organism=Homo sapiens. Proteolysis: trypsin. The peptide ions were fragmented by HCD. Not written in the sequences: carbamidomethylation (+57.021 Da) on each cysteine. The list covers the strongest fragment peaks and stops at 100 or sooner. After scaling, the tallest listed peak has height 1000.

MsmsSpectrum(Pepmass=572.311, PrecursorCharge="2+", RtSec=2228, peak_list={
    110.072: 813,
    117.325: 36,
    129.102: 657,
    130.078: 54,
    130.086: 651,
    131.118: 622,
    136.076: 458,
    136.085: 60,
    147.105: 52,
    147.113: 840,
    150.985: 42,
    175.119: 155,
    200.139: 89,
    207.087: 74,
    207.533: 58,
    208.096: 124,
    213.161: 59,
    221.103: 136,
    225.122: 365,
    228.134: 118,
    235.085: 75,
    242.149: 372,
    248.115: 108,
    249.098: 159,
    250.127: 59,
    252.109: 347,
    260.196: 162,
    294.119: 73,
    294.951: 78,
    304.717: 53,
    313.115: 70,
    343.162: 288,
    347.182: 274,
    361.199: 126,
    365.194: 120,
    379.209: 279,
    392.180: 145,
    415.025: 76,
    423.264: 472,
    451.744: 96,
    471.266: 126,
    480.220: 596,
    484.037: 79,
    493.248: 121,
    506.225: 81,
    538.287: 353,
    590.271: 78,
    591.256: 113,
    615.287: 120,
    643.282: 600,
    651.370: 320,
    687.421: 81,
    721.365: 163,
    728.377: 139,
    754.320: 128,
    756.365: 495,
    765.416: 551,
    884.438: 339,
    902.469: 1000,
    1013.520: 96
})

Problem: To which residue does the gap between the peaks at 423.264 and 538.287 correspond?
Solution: Spacing 115.023 -> aspartate (D), residue mass 115.027.

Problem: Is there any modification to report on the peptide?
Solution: The answer is no.

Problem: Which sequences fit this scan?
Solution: IQHNIDYLK - 0.99

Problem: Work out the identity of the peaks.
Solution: 147.113 = y1+, 260.196 = y2+, 423.264 = y3+, 538.287 = y4+, 651.370 = y5+, 765.416 = y6+, 902.469 = y7+, 451.744 = y7++, 242.149 = b2+, 379.209 = b3+, 493.248 = b4+, 721.365 = b6+, 884.438 = b7+, 129.102 = y1-H2O+, 130.086 = y1-NH3+, 1013.520 = y8-NH3+, 225.122 = b2-NH3+, 361.199 = b3-H2O+, 200.139 = int. NI-CO, 228.134 = int. NI, 252.109 = int. HN, 343.162 = int. NID, 365.194 = int. HNI, 392.180 = int. IDY, 480.220 = int. HNID, 506.225 = int. NIDY, 110.072 = immonium H, 136.076 = immonium Y

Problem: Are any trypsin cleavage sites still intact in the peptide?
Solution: None.

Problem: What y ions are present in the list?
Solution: y1, y2, y3, y4, y5, y6 and y7.

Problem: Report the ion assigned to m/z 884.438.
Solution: The ion b7+ gives the peak at m/z 884.438; it corresponds to the first 7 residues (IQHNIDY), charge 1+.